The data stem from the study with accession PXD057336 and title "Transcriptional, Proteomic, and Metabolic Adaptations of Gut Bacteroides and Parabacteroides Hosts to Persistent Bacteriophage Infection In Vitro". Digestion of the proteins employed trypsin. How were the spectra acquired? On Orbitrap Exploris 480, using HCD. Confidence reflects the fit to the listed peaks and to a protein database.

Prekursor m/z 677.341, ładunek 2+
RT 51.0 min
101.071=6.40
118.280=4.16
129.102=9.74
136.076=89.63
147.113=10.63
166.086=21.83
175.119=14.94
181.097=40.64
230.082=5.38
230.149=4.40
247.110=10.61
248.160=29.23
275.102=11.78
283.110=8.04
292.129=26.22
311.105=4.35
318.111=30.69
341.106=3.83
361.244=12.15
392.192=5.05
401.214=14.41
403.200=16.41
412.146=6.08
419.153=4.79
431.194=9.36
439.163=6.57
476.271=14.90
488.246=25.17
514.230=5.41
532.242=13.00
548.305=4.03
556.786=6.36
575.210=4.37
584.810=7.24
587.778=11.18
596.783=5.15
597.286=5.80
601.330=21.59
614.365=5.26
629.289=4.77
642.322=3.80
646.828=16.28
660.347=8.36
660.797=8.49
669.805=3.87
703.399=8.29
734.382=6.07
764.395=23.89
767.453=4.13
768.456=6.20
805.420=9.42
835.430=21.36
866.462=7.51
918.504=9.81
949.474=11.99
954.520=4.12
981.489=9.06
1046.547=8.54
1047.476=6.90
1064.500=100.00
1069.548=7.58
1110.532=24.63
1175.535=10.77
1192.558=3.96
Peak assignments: 175.119 = y1 +R; 767.453 = y7
Putative IDs:
1) ADVDDAGHLITAR (low)
2) EQRTHTISPER (very low)
Measured neutral mass: 1352.667 Da